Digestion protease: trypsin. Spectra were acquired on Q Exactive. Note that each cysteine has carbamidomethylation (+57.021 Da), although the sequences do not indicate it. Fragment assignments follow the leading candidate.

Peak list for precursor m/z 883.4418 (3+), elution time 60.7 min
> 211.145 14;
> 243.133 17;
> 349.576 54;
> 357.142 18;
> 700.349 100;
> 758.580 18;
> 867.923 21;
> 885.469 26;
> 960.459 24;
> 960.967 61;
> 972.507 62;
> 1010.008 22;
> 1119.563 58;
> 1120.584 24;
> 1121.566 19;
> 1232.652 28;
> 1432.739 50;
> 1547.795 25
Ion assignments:
700.35,y5
885.47,y7
972.51,y8
1119.56,y9
1232.65,y10
1432.74,y12
960.46,y15^2
1010.01,y16^2
243.13,int(IE)
Possible sequences:
1. AAIESGTVWWDAELFSGKPNWQR: probable, 90%
PTMs: none; Intensity explained: 60%; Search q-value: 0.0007; Measured neutral mass: 2647.304 Da; Residues the ladder does not order: A1-T7, W9-D11, A12-E13, G17-K18, P19-R23